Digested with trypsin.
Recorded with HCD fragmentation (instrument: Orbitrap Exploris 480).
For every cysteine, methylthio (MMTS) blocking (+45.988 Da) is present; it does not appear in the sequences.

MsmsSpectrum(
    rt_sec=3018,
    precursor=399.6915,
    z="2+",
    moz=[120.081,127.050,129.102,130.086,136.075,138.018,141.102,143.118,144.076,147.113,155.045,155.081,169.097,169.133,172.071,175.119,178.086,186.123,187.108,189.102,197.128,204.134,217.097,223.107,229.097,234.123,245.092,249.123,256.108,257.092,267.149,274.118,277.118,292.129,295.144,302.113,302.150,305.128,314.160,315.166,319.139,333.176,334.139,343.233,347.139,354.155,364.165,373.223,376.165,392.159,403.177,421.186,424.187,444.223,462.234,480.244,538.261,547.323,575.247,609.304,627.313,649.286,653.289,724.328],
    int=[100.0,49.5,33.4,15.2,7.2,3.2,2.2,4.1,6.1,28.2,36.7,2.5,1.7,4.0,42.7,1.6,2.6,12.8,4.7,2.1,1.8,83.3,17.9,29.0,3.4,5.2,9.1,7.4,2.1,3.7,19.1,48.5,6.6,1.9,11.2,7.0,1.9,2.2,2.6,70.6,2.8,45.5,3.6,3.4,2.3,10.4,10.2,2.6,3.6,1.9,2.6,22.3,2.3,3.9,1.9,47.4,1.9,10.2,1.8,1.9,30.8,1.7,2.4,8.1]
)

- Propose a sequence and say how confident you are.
  1. GNFFEGK: near certain

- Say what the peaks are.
  147.113 -> y1; 204.134 -> y2; 333.176 -> y3; 480.244 -> y4; 627.313 -> y5; 314.160 -> y5^2+; 172.071 -> b2; 319.139 -> b3; 129.102 -> y1-H2O; 130.086 -> y1-NH3; 186.123 -> y2-H2O; 187.108 -> y2-NH3; 315.166 -> y3-H2O; 462.234 -> y4-H2O; 609.304 -> y5-H2O; 724.328 -> y6-NH3; 155.045 -> b2-NH3; 302.113 -> b3-NH3; 144.076 -> a2; 249.123 -> internal-FE-CO; 267.149 -> internal-FF-CO; 277.118 -> internal-FE; 295.144 -> internal-FF; 334.139 -> internal-FEG; 424.187 -> internal-FFE; 120.081 -> imm(F)